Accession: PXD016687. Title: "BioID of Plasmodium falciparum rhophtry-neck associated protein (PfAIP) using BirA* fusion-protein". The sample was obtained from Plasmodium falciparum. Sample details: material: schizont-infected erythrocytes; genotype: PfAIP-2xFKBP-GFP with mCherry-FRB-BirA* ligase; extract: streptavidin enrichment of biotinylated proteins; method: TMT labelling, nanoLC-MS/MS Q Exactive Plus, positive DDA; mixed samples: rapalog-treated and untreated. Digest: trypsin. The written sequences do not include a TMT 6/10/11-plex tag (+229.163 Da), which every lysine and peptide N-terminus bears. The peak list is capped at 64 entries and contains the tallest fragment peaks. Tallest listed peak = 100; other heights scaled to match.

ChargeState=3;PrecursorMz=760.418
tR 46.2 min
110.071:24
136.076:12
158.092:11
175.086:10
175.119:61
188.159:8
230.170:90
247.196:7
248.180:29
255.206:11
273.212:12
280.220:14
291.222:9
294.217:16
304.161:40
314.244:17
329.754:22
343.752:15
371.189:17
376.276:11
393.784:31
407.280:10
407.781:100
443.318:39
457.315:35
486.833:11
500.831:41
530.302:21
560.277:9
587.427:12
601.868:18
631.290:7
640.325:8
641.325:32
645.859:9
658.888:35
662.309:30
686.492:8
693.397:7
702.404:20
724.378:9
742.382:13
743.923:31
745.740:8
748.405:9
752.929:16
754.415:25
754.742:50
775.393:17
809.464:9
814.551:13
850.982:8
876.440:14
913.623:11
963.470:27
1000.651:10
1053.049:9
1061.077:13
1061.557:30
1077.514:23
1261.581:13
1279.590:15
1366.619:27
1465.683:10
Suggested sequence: KVQVSW(+15.99)NSTITQEER (fairly confident, 90%)
Modifications: oxidation on W6 | Theoretical neutral mass: 2278.2323 Da | Matched intensity: 65% | Source protein: P-type sodium-transporting ATPase4 (ATP4, A0A143ZZK9) | Location: 673-687 | Species: Plasmodium falciparum | Measured neutral mass: 2278.232 Da
Annotated peaks:
158.092,y1-NH3
175.119,y1
230.170,whole tag
294.217,b1^2
304.161,y2
343.752,b2^2
407.781,b3^2
457.315,b4^2
500.831,b5^2
587.427,b1
601.868,b6^2
631.290,y10-H2O^2
658.888,b7^2
662.309,y5
686.492,b2
693.397,b8-H2O^2
702.404,b8^2
743.923,b9-H2O^2
752.929,b9^2
754.415,prec-H2O^3
754.742,prec-NH3^3
775.393,y6
809.464,b10^2
814.551,b3
850.982,b11-H2O^2
876.440,y7
913.623,b4
963.470,y8
1000.651,b5
1077.514,y9
1261.581,y10-H2O
1279.590,y10
1366.619,y11
1465.683,y12